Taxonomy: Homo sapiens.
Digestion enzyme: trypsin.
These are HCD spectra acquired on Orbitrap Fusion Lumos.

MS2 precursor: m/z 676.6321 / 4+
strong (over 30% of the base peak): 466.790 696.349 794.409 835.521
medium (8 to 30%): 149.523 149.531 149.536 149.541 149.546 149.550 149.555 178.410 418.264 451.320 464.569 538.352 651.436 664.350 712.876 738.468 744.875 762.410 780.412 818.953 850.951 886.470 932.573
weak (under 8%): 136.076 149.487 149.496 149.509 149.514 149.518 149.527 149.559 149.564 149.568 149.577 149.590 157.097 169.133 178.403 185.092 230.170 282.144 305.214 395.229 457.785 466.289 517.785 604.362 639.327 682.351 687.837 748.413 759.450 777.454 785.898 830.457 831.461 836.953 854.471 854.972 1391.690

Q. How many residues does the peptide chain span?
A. The peptide is 19 residues long.

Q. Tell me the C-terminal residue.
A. Lysine, written K.

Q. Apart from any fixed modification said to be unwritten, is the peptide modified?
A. Modified: yes (a TMTpro tag on the N-terminus, oxidation on M6 and a TMTpro tag on K19).

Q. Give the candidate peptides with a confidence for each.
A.
1. [TMTpro]-SLRPEM[Oxidation]ENNPVLAPPSLSK[TMTpro], very strong, 99%

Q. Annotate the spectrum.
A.
- 157.097: int PS-CO
- 185.092: int PS
- 282.144: int PPS
- 305.214: whole tag
- 395.229: int PPSL
- 418.264: y5²⁺
- 451.320: y1
- 457.785: y6-H2O²⁺
- 466.790: y6²⁺
- 517.785: b6²⁺
- 538.352: y2
- 639.327: b8²⁺
- 651.436: y3
- 687.837: b9-NH3²⁺
- 696.349: b9²⁺
- 738.468: y4
- 744.875: b10²⁺
- 785.898: b11-NH3²⁺
- 794.409: b11²⁺
- 835.521: y5
- 850.951: b12²⁺
- 886.470: b13²⁺
- 932.573: y6
- 1391.690: b9

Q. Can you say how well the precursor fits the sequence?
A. By calculation the m/z is 676.6303, which means an error of +2.6 ppm.

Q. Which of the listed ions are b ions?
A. b6, b8, b9, b10, b11, b12 and b13.

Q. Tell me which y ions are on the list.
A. y1, y2, y3, y4, y5 and y6.